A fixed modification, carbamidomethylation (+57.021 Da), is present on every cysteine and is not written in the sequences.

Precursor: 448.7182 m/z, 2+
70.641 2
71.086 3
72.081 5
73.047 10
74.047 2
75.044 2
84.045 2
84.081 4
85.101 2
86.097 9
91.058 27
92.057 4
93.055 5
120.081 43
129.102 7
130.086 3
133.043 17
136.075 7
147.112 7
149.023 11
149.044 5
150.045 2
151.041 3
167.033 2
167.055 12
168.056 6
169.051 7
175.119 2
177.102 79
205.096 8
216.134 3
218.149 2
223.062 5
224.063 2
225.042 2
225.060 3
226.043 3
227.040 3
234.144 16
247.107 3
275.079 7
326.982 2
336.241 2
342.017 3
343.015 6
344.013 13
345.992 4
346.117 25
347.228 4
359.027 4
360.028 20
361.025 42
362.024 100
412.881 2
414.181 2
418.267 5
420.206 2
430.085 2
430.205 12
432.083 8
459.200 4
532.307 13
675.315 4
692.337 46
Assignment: GFCNAISK
Reliability: 0.99
Modified residues: only the fixed ones; Formula: C38H61N11O12S; Theoretical neutral mass: 895.4222 Da; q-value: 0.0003; Species: Flavobacterium johnsoniae
Assigned peaks:
immonium K-NH3: 84.081
immonium L/I: 86.097
immonium F: 120.081
y1-H2O: 129.102
y1-NH3: 130.086
immonium C(cam): 133.043
y1: 147.112
a2: 177.102
b2: 205.096
y2-H2O: 216.134
y2: 234.144
int CNA: 346.117
y3: 347.228
y4: 418.267
y7^2+: 420.206
int CNAI: 459.200
y5: 532.307
y6-NH3: 675.315
y6: 692.337

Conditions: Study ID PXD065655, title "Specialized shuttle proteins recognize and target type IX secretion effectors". organism=Flavobacterium johnsoniae. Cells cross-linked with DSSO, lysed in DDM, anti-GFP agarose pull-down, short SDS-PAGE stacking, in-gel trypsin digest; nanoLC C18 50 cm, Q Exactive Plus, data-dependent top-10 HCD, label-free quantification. Sample details: strain: CJ1827 (streptomycin-resistant derivative of ATCC 17061); material: cell lysate; medium: Casitone Yeast Extract (CYE); extract: anti-GFP co-immunoprecipitation after DSSO cross-linking. Protein digestion was performed with trypsin. For these measurements the instrument was Q Exactive Plus. Fragment m/z values are singly charged equivalents where a charge could be assigned, and as recorded otherwise.